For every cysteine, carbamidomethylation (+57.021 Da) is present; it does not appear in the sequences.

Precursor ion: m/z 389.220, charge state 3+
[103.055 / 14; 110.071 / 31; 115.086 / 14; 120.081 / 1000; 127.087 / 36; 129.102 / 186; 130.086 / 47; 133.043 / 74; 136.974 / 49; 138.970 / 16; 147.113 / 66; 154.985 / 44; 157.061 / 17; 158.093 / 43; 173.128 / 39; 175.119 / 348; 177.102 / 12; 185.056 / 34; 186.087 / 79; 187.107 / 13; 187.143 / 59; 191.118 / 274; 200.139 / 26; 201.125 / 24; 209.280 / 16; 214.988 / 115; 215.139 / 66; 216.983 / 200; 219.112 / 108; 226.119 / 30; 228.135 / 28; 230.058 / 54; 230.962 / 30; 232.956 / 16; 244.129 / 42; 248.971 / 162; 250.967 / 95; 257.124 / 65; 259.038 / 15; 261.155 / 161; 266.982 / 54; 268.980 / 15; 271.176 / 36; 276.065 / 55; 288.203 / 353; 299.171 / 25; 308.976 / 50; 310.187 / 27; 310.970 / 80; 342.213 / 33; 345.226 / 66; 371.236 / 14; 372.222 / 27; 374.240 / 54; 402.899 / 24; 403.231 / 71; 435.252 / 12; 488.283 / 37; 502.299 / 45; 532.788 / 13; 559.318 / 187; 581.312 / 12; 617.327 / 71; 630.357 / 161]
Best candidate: no reliable match
Precursor neutral mass: 1164.638 Da

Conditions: The sample material stems from Homo sapiens. Experimental condition: run type: fraction series; material: kidney cortex biopsy, pooled; fraction: gel slice 12. Digestion was done with trypsin. Acquisition instrument: Q Exactive HF.